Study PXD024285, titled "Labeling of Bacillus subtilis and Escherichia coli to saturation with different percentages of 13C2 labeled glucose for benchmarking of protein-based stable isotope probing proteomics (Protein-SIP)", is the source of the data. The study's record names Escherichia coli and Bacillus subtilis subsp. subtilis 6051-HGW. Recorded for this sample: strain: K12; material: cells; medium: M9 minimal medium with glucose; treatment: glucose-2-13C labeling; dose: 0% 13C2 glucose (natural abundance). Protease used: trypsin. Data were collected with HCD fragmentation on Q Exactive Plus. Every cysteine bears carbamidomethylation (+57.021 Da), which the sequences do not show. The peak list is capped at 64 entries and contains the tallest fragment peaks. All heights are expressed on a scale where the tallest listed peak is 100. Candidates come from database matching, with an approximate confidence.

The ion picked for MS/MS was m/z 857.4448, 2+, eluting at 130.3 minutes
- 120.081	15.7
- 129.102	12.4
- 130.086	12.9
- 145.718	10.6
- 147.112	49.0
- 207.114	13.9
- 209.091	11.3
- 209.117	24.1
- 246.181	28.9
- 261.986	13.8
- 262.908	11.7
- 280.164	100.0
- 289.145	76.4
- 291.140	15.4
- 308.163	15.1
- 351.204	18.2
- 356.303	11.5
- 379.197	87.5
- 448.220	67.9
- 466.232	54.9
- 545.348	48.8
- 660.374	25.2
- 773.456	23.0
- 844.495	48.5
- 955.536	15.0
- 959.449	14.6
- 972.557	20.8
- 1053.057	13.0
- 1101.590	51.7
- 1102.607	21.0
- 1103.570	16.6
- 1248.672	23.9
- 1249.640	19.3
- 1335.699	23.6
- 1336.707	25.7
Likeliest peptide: [Gln->pyro-Glu]-QPVASFEQALDWLVK [firm]
PTMs: cyclisation to pyroglutamate on the N-terminus
Chemical formula: C81H120N18O23
Precursor mass error: -1.4 ppm
Bond coverage: 12 of 14
From protein: DNA gyrase subunit B (gyrB, P0AES7)
Residues: 714-728
Taxon: Escherichia coli
Neutral mass: 1712.875 Da
Peak assignments:
  280.164 a3
  379.197 b4
  448.220 b5-H2O
  466.232 b5
  1101.590 y9
  147.112 y1
  545.348 y4
  844.495 y7
  246.181 y2
  1336.707 y11 13C
  660.374 y5
  1248.672 y10
  1335.699 y11
  773.456 y6
  972.557 y8
  351.204 a4
  120.081 F immonium
  308.163 b3
  955.536 y8-NH3
  130.086 y1-NH3
  129.102 y1-H2O
  209.091 b2